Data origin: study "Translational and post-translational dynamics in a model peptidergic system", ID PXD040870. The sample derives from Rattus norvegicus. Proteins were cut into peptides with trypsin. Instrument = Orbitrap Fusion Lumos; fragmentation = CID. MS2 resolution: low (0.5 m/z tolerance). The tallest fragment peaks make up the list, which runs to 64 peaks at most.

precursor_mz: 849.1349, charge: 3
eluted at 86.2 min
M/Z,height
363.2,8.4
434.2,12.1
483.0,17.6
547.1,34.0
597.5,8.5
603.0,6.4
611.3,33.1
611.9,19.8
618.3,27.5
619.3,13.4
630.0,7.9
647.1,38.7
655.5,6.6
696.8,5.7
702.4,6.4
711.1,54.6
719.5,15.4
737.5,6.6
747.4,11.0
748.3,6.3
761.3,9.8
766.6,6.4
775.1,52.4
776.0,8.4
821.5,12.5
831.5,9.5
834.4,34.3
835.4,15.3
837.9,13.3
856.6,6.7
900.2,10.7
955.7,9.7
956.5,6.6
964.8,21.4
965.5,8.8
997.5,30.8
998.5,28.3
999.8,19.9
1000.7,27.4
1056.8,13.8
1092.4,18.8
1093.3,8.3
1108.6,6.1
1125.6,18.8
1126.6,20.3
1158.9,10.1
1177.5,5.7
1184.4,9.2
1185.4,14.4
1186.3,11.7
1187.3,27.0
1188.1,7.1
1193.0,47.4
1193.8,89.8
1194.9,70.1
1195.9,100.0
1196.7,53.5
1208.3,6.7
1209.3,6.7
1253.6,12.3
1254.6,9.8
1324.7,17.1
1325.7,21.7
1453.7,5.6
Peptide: [+304.2071]-K[+304.2071]LNQEAQQYSEALASTR
Certainty: 0.99
Cleavages seen: 12 of 16; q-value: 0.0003
Marked peaks: 363.2: y3; 434.2: y4; 618.3: y6; 747.4: y7; 834.4: y8; 997.5: y9; 1125.6: y10; 1253.6: y11; 1324.7: y12; 1453.7: y13; 737.5: b1; 483.0: b3++; 547.1: b4++; 611.3: b5++; 647.1: b6++; 711.1: b7++; 775.1: b8++; 856.6: b9++; 900.2: b10++; 964.8: b11++; 1056.8: b13++; 1092.4: b14++; 1108.6: y10-NH3; 955.7: b11-H2O++; 1126.6: b15-H2O++; 619.3: y6 13C; 748.3: y7 13C; 835.4: y8 13C; 1254.6: y11 13C